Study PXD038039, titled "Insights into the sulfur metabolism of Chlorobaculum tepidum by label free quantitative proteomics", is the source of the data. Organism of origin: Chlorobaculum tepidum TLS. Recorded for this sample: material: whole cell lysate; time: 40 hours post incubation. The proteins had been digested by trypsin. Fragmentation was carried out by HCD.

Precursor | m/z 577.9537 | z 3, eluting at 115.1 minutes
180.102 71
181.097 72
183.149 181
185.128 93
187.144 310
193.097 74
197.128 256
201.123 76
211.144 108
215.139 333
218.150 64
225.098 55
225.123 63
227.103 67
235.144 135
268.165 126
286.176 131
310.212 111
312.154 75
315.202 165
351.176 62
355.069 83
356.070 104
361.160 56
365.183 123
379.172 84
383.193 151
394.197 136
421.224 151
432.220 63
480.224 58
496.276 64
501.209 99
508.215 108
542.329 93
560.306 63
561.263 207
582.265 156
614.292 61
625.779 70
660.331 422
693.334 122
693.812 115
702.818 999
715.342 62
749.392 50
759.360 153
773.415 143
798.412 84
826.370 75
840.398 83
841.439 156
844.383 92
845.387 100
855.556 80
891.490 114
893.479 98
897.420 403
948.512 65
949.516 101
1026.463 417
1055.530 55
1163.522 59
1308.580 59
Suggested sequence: LTLPGSHEGFDGGFAAR (99%)
Modified residues: none
Chemical formula: C77H114N22O24
Share of listed intensity explained: 49%
Protein's organism: Chlorobaculum tepidum
Precursor neutral mass: 1730.839 Da
Fragment matches:
702.818  y14 2+
1026.463  y10
897.420  y9
215.139  b2
187.144  a2
197.128  b2-H2O
183.149  internal LP-CO
582.265  y11 2+
759.360  y15 2+
268.165  internal LPG
693.334  y7
693.812  y14-H2O 2+
310.212  b3-H2O
211.144  internal LP
508.215  internal PGSHE
379.172  internal PGSH
840.398  y8
625.779  y12 2+
1163.522  y11
225.098  internal SH